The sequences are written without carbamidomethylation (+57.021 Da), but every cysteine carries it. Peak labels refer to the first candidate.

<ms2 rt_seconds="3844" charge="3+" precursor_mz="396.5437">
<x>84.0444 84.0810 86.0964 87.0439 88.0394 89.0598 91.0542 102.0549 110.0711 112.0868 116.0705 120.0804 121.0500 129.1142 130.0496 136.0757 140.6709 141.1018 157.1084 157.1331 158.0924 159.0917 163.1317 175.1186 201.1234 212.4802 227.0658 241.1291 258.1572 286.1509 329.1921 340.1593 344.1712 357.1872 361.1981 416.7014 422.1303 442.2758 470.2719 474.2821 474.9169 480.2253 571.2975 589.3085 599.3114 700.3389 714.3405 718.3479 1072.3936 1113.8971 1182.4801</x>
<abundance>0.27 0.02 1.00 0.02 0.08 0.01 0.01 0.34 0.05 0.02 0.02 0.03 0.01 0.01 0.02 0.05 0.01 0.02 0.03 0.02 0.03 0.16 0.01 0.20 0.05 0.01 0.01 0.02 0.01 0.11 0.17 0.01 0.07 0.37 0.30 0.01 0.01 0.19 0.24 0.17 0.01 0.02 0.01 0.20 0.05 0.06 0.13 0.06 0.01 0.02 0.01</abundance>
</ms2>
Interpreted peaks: 175.1186 -> y1 +R | 361.1981 -> y2 +W | 474.2821 -> y3 +L | 589.3085 -> y4 +D | 718.3479 -> y5 +E | 286.1509 -> b2 +RE | 357.1872 -> b3 +A | 470.2719 -> b4 +L | 599.3114 -> b5 +E | 714.3405 -> b6 +D | 157.1084 -> y1-H2O | 158.0924 -> y1-NH3 | 344.1712 -> y2-NH3 | 571.2975 -> y4-H2O | 700.3389 -> y5-H2O | 340.1593 -> b3-NH3 | 129.1142 -> a1 | 258.1572 -> a2 | 329.1921 -> a3 | 442.2758 -> a4 | 84.0444 -> imm E-H2O | 86.0964 -> imm L/I | 88.0394 -> imm D | 102.0549 -> imm E | 112.0868 -> imm R-NH3 | 159.0917 -> imm W
Likeliest peptide: REALEDLWR (confident, 99%)
PTMs: none | Calculated mass: 1186.6095 Da | Precursor error: -0.2 ppm | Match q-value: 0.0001

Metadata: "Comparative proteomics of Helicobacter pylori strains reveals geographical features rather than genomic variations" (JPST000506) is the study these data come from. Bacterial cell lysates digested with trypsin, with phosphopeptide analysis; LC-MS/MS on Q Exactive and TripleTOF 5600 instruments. Sample conditions: organism: Helicobacter pylori. Protease for the digest: trypsin.